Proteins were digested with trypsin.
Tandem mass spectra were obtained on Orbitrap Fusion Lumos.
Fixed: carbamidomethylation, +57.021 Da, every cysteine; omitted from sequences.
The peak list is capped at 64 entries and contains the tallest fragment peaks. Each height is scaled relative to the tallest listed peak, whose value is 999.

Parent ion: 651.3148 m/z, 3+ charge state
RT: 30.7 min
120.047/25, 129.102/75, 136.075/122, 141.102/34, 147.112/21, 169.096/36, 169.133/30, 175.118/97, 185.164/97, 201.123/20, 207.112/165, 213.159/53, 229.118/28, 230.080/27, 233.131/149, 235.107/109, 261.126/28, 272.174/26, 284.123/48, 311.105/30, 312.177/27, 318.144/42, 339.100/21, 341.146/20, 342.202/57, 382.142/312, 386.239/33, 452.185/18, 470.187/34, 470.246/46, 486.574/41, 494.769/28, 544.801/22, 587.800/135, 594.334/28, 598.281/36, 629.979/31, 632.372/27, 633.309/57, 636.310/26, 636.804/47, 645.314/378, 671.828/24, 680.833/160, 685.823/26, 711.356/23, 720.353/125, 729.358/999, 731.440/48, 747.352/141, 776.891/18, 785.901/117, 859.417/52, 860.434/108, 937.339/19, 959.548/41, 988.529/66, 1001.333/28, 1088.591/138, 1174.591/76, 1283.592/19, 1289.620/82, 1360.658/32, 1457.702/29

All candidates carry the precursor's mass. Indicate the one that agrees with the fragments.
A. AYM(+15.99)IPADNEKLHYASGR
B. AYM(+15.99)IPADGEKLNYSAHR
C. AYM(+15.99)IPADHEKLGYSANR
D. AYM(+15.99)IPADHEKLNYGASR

B
Matches among the b and y ions: 13 for A, 20 for B, 14 for C and 13 for D.

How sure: very strong
Labelled peaks: 729.358: y13^2 | 645.314: y11^2 | 382.142: b3 | 207.112: a2 | 680.833: y12^2 | 233.131: int(M(+15.99)I-28) | 747.352: y6 | 587.800: y10^2 | 720.353: y13-18^2 | 136.075: imm(Y) | 785.901: y14^2 | 235.107: b2 | 860.434: y7 | 175.118: y1 | 1289.620: y11 | 1174.591: y10 | 988.529: y8 | 633.309: y5 | 859.417: y15^2 | 284.123: int(PAD) | 636.804: y11-17^2 | 470.246: y4 | 318.144: b3-64 | 598.281: int(PADGEK) | 169.096: int(PA) | 141.102: int(PA-28) | 470.187: int(PADGE) | 1360.658: y12 | 629.979: precursor-64^3 | 311.105: int(YM(+15.99)) | 1457.702: y13 | 261.126: int(M(+15.99)I) | 494.769: y8^2 | 312.177: y2 | 636.310: y11-18^2 | 671.828: y12-18^2 | 341.146: int(PADG) | 776.891: y14-18^2
Looks chimeric with: IVEVEVESLRK, charge 2, m/z 650.88; its peaks: 147.112: y1 | 213.159: b2 | 342.202: b3 | 632.372: y5 | 731.440: y6 | 959.548: y8 | 1088.591: y9